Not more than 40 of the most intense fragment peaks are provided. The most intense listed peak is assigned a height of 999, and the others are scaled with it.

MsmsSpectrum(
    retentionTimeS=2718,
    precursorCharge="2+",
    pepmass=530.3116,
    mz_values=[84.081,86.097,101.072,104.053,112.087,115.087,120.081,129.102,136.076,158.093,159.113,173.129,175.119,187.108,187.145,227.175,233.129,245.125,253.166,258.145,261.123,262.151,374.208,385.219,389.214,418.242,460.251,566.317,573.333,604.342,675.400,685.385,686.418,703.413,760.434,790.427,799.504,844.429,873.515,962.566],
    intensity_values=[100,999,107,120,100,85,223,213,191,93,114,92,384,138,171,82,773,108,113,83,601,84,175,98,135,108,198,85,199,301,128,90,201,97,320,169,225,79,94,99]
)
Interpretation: VSLGVSVGVSR
P(correct): 99%
Modified residues: none; Formula: C45H82N14O15; Calculated monoisotopic mass: 1058.6084 Da; Mass error: +0.2 ppm; Matched intensity: 39%; Measured neutral mass: 1058.609 Da
Peak annotations: 175.119 (y1+) | 262.151 (y2+) | 418.242 (y4+) | 604.342 (y6+) | 703.413 (y7+) | 760.434 (y8+) | 873.515 (y9+) | 187.108 (b2+) | 158.093 (y1-NH3+) | 245.125 (y2-NH3+) | 159.113 (a2+) | 258.145 (int(SLG)) | 86.097 (immonium L/I) | 112.087 (immonium R-NH3)
Probably co-isolated: M[Oxidation]ILLLTSPR (2+), giving 460.251 (y4+) | 573.333 (y5+) | 686.418 (y6+) | 799.504 (y7+)

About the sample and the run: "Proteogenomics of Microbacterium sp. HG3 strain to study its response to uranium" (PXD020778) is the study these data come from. Species: Microbacterium sp. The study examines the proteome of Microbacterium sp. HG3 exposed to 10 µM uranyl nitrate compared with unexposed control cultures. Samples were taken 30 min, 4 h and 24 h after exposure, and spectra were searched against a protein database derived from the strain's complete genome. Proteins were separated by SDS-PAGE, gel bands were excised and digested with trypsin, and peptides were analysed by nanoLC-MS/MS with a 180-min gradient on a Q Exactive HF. Experimental condition: strain: HG3. Digestion: trypsin. The instrument was Q Exactive HF.